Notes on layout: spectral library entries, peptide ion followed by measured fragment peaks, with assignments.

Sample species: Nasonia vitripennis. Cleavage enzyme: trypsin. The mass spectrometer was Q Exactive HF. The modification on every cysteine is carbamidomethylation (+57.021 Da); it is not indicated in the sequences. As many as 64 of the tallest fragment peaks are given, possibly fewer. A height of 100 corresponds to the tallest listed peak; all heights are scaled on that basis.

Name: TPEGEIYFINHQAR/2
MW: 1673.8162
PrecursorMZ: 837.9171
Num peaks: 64
120.081 20 imm(F)
129.102 69
136.076 33 imm(Y)
147.113 16
171.113 27 a2
175.119 30 y1
186.124 17
199.108 24 b2
199.180 56
200.140 8 int IN-CO
204.134 12
227.102 14 int PE
227.175 22
228.134 17 int IN
246.126 51
246.155 19 y2
259.093 14
274.121 23
281.069 14
298.097 15
319.161 19
385.173 13 b4
402.179 26
413.163 24 int PEGE
485.258 14
486.222 15 a5
504.241 57
511.271 18 y4
514.213 41 b5
516.220 15
545.304 17
599.304 17 a6
617.325 16
625.314 39 y5
627.296 18 b6
629.307 15
660.334 13
718.373 48
735.867 12
738.402 37 y6
772.344 15 b7-H2O
787.390 33 y13++
788.381 16
804.419 13
828.921 31 p-H2O++
829.407 19 p-NH3++
885.468 63 y7
902.429 19
931.470 17
1018.439 8
1031.498 8 y8-NH3
1045.527 33
1048.532 100 y8
1088.532 18
1158.604 14
1161.608 41 y9
1176.607 17
1272.639 20 y10-H2O
1276.674 21
1347.695 29 y11
1348.671 21
1470.731 30
1471.705 22
1476.719 26 y12
Match confidence: very high, 99%

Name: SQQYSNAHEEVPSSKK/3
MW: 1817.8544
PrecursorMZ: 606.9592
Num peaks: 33
129.102 96 y1-H2O
136.076 53 imm(Y)
147.113 22 y1
164.034 11
175.119 14
180.005 11
181.061 19
216.098 74 b2
225.042 12
239.095 22
272.171 20
295.105 12
299.139 55
327.131 16 b3-NH3
542.301 18
546.325 85 y5
575.807 19
597.826 72
598.318 77
656.831 53 y12++
657.325 18
701.383 22
738.364 66 y13++
772.432 14
774.434 14 y7
785.375 14
793.380 17 y14-H2O++
793.874 100 y14-NH3++
802.381 43 y14++
858.405 16
886.460 54 y8-NH3
903.473 17 y8
1040.536 16 y9
Match confidence: very high, 99%

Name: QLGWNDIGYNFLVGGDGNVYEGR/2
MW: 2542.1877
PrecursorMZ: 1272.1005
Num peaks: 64
175.118 5 y1
197.127 5
204.086 5
214.154 7 a2
228.133 6
232.139 18 y2
242.149 7 b2
243.108 18
244.108 8 int GW
299.170 8 b3
342.175 12
361.182 11 y3
375.201 7 int NFL
440.229 13
457.253 4
468.222 13 b4-NH3
471.218 10
473.175 7 int GWND
524.244 19 y4
582.265 7 b5-NH3
586.259 5
623.313 6 y5
679.275 4
680.263 5
696.305 11 b6-H2O
697.291 32 b6-NH3
714.311 5 b6
765.359 4
780.466 4
782.373 4
794.375 37 y7
809.388 4 b7-H2O
810.379 9 b7-NH3
812.394 5
827.405 4 b7
867.394 8 b8-NH3
883.433 6
887.994 4
909.383 5
966.423 15 y9
1023.445 100 y10
1122.513 38 y11
1235.596 24 y12
1239.635 4
1240.617 5
1263.094 17 p-H2O++
1291.575 13 b11-NH3
1382.663 18 y13
1425.717 6
1496.709 27 y14
1498.694 7
1659.771 12 y15
1699.761 6 y16-NH3
1716.794 59 y16
1773.996 7
1774.977 22
1783.886 5
1829.876 14 y17
1854.948 4
1876.018 6
1944.906 9 y18
2058.950 10 y19
2072.146 12
2303.036 5
Match confidence: very high, 99%

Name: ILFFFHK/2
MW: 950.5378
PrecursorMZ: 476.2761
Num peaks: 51
69.071 2
70.066 3
72.081 7
82.367 1
82.372 1
84.045 1
84.081 4 imm(K-NH3)
86.097 100 imm(L/I)
110.071 12 imm(H)
120.081 41 imm(F)
129.102 6 y1-H2O
130.086 1 y1-NH3
133.086 2
136.076 3
147.112 4 y1
156.077 2
159.113 5
171.077 1
175.119 3
185.165 3
187.108 4
199.180 42 a2
227.175 14 b2
233.164 43 int LF-CO
255.144 7
257.140 3 int FH-CO
261.159 17 int LF
266.160 9 y2-H2O
267.151 2
272.172 2
284.171 17 y2
285.135 5 int FH
295.143 2 int FF
363.192 1 y5++
419.732 1 y6++
431.240 7 y3
440.285 1
504.286 2
551.276 5
564.316 2
578.308 9 y4
579.285 3
580.280 1
591.287 16
597.283 3
664.365 1
690.354 25
707.367 3
725.375 22 y5
803.440 2
838.454 5 y6
Match confidence: very high, 99%